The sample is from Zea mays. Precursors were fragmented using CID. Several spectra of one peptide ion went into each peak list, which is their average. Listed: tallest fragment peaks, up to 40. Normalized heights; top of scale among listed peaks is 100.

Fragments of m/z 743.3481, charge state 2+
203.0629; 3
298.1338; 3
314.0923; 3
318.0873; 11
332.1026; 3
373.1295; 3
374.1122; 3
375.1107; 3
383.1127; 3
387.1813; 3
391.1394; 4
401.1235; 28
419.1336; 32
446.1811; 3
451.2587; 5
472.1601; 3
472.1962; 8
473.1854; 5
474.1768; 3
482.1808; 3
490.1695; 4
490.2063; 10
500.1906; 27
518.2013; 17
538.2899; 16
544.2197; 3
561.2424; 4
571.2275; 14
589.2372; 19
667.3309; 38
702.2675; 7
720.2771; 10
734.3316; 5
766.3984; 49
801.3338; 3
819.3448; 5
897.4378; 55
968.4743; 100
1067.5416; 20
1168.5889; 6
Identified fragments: 451.2587 y3 +YLR; 538.2899 y4 +S; 667.3309 y5 +E; 766.3984 y6 +V; 897.4378 y7 +M; 968.4743 y8 +A; 1067.5416 y9 +V; 1168.5889 y10 +T; 203.0629 b2 +SD; 318.0873 b3 +D; 419.1336 b4 +T; 518.2013 b5 +V; 589.2372 b6 +A; 720.2771 b7 +M; 819.3448 b8 +V; 401.1235 b4-H2O; 500.1906 b5-H2O; 571.2275 b6-H2O; 702.2675 b7-H2O; 801.3338 b8-H2O; 391.1394 a4; 490.2063 a5; 561.2424 a6; 734.3316 precursor-H2O(2+); 314.0923 int(DDT-H2O); 332.1026 int(DDT); 387.1813 int(DTVA)
Proposed sequence: SDDTVAMVESYLR
Assignment confidence: 99%
Not ruled out: none
Theoretical neutral mass: 1484.6817 Da; Cleavages seen: 9 of 12